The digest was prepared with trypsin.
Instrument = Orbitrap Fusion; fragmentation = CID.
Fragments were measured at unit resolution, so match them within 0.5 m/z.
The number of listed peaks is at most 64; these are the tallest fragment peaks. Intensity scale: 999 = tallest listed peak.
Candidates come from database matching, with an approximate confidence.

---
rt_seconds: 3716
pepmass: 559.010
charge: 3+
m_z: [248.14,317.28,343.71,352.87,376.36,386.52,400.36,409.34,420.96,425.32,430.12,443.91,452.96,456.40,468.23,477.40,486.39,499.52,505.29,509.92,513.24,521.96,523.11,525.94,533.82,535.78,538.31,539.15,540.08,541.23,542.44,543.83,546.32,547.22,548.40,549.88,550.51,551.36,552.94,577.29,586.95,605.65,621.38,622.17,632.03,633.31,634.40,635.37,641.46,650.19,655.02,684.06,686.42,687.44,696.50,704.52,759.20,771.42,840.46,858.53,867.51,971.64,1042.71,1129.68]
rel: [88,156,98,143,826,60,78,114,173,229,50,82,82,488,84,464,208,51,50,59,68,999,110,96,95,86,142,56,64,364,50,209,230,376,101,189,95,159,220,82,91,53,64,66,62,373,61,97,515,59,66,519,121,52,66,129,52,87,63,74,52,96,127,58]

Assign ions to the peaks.
y1 +K[+229.1629] = 376.36, y2 +K[+42.0106] = 546.32, y3 +S = 633.31, y3^2 = 317.28, y4 +A = 704.52, y4^2 = 352.87, y5^2 +L = 409.34, y6^2 +S = 452.96, b6 = 771.42, b6^2 = 386.52, b7 +S = 858.53, b8 +L = 971.64, b8^2 = 486.39, b9 +A = 1042.71, b9^2 = 521.96, b10 +S = 1129.68, y4-H2O = 686.42, y6-H2O^2 = 443.91, b7-H2O = 840.46, b7-H2O^2 = 420.96, b8-H2O^2 = 477.40, b11-H2O^2 = 641.46, y3 13C = 634.40

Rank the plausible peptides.
#1 [+229.1629]-LQGSGVSLASK[+42.0106]K[+229.1629] (0.99)

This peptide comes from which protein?
Neuroblast differentiation-associated protein AHNAK (AHNAK, Q09666), residues 5848 to 5859.

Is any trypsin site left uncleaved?
No missed cleavages.

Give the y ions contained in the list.
y1, y2, y3, y4, y5 and y6.

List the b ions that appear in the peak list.
b6, b7, b8, b9 and b10.